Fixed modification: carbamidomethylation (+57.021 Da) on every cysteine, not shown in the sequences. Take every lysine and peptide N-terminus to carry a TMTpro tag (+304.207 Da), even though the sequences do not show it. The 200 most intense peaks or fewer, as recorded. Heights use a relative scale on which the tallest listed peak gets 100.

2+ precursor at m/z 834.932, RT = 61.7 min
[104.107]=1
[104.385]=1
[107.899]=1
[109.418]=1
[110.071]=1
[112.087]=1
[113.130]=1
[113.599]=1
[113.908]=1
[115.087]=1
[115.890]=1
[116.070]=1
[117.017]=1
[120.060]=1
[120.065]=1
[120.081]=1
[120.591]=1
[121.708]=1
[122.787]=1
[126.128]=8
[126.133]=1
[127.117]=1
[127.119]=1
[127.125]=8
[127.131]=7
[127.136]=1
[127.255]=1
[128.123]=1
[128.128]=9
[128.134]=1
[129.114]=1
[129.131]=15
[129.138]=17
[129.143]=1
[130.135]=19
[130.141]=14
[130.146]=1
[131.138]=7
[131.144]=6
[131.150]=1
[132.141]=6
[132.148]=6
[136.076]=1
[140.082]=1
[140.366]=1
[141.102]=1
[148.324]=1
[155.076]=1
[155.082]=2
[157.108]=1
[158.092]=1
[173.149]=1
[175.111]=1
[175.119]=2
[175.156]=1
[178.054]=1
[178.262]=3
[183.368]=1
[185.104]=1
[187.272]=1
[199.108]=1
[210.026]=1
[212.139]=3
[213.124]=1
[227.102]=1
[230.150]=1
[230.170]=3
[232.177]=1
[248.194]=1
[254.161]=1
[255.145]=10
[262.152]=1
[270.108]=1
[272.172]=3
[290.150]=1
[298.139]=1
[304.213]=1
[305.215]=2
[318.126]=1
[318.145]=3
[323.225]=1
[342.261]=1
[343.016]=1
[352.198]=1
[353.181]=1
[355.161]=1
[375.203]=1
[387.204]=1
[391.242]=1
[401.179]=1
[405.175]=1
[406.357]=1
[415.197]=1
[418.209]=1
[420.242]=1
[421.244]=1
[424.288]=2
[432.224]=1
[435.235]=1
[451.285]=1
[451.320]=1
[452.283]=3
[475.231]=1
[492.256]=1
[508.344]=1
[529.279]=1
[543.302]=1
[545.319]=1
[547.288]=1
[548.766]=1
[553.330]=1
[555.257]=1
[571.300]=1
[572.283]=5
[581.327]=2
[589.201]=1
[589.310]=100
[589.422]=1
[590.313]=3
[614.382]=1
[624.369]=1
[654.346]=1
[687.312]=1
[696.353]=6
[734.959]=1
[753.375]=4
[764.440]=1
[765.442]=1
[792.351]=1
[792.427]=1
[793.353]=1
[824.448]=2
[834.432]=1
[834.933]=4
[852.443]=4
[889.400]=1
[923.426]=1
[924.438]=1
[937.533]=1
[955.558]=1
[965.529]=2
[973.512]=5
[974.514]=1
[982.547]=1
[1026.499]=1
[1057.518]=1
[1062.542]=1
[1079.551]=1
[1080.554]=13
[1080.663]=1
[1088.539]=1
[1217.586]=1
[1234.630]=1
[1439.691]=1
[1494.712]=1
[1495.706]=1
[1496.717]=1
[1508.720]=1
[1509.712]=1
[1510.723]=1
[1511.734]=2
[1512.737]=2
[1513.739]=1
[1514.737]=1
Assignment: FEDGVLDPGYPR (99%)
PTMs: only the fixed ones
Bonds covered: 11 of 11
Protein: Vitronectin (Vtn, P29788)
Protein's organism: Mus musculus
Measured neutral mass: 1667.849 Da
Order taken from the database: none
Fragment matches: 112.087 [imm. R-NH3] | 120.081 [imm. F] | 126.128 [reporter] | 126.133 [reporter] | 127.119 [reporter] | 127.125 [reporter] | 127.131 [reporter] | 127.136 [reporter] | 128.123 [reporter] | 128.128 [reporter] | 128.134 [reporter] | 129.114 [imm. R] | 129.131 [reporter] | 129.138 [reporter] | 129.143 [reporter] | 130.135 [reporter] | 130.141 [reporter] | 130.146 [reporter] | 131.138 [reporter] | 131.144 [reporter] | 131.150 [reporter] | 132.141 [reporter] | 132.148 [reporter] | 136.076 [imm. Y] | 155.082 [internal PG] | 157.108 [y1-H2O] | 158.092 [y1-NH3] | 175.119 [y1] | 254.161 [y2-H2O] | 255.145 [y2-NH3] | 270.108 [internal DPG] | 272.172 [y2] | 305.215 [whole tag] | 318.145 [internal PGY] | 415.197 [internal PGYP] | 418.209 [y3-NH3] | 424.288 [a1] | 435.235 [y3] | 452.283 [b1] | 475.231 [y4-NH3] | 492.256 [y4] | 553.330 [a2] | 572.283 [y5-NH3] | 581.327 [b2] | 589.310 [y5] | 590.313 [y5 isotope] | 687.312 [y6-NH3] | 696.353 [b3] | 753.375 [b4] | 824.448 [a5] | 834.933 [precursor++] | 852.443 [b5] | 937.533 [a6] | 965.529 [b6] | 973.512 [y9] | 974.514 [y9 isotope] | 1062.542 [b7-H2O] | 1080.554 [b7] | 1088.539 [y10] | 1217.586 [y11] | 1234.630 [b9]

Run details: Organism of origin: Mus musculus. Sample details: material: heart. The sample was digested using trypsin. Fragment spectra were generated by HCD and measured on Orbitrap Fusion Lumos.